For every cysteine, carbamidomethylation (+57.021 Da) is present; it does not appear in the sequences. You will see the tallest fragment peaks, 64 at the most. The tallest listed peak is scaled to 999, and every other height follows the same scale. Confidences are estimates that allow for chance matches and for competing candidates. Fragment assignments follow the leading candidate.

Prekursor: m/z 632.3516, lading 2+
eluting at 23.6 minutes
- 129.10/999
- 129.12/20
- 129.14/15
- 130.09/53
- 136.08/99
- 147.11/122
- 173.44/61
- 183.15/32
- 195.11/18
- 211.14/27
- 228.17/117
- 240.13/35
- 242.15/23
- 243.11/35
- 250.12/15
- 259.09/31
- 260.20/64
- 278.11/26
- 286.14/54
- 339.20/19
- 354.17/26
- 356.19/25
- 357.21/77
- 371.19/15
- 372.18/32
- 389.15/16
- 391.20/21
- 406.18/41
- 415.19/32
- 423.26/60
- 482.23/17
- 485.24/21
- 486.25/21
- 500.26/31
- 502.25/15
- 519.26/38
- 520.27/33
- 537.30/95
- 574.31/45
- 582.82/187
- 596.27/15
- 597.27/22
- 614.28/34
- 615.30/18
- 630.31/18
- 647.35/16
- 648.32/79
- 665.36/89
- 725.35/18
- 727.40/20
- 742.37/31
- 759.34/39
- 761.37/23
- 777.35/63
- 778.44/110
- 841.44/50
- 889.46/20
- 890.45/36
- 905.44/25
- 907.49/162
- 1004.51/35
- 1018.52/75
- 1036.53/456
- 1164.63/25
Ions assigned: y1-18 (129.10); y1-17 (130.09); imm(Y) (136.08); y1 (147.11); b2-17 (211.14); b2 (228.17); int(IQ) (242.15); int(QN) (243.11); int(NY-28) (250.12); int(EE) (259.09); y2 (260.20); int(NY) (278.11); b3-18 (339.20); int(EEI-18) (354.17); int(IQN) (356.19); b3 (357.21); int(EIQ) (371.19); int(EEI) (372.18); int(NYI) (391.20); y3 (423.26); b4 (486.25); int(IQNY) (519.26); y4-17 (520.27); y4 (537.30); y9-17^2 (574.31); y9^2 (582.82); y5 (665.36); b6 (727.40); b7 (841.44); y7 (907.49); b8 (1004.51); y8-18 (1018.52); y8 (1036.53); y9 (1164.63)
Proposed sequence: VKEEIQNYIK
Certainty: 99%
Formula: C57H94N14O18 | Theoretical neutral mass: 1262.6871 Da | Intensity explained: 77% | Bond coverage: 9 of 9 | Protein: Phenylalanine--tRNA ligase alpha subunit (pheS, D5RE81) | Location: 8-17 | Organism: Fusobacterium nucleatum | Measured neutral mass: 1262.689 Da

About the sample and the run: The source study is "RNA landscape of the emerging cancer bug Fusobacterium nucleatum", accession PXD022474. Species of origin: Fusobacterium nucleatum subsp. nucleatum ATCC 23726. Recorded for this sample: strain: ATCC 23726. Protease used: trypsin. The measurements used Orbitrap Fusion as the mass spectrometer and HCD for fragmentation.